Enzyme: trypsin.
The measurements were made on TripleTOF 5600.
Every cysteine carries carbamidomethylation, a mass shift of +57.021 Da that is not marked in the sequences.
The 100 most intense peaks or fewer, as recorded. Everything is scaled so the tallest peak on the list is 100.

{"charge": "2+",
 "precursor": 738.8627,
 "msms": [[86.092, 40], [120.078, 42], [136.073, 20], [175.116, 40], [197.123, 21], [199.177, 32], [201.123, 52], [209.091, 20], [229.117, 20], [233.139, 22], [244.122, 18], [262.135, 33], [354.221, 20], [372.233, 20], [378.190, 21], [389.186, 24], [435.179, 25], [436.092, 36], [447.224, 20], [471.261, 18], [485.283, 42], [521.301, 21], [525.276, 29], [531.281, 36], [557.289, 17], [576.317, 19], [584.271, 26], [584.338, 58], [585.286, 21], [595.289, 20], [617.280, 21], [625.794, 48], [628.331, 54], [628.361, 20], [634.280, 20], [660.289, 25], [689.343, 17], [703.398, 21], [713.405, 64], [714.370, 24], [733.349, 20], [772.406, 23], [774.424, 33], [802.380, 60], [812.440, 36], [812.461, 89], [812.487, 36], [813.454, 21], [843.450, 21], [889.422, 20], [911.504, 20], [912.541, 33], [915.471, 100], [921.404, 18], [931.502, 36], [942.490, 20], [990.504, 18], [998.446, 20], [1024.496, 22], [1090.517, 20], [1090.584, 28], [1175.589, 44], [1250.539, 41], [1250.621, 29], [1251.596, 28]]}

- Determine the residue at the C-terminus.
  Arginine, i.e. R.

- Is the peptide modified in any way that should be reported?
  The answer is no.

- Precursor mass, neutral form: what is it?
  Take the m/z, subtract 1.00728, multiply what remains by 2, and you get 1475.711 Da.

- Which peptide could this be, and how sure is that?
  LSGEGLRDSYHSR 98%

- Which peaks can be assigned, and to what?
    136.073 Imm-Y
  175.116 y1+
  201.123 b2+
  557.289 b6+
  713.405 b7+
  915.471 b9+
  1090.517 y9+

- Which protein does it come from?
  (E2-independent) E3 ubiquitin-conjugating enzyme FATS (C10orf90, Q96M02), residues 4 to 16.

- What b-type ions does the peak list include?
  b2, b6, b7 and b9.

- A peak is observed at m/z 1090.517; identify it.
  For m/z 1090.517, the assignment is y9+: the last 9 residues (GLRDSYHSR), charge 1+.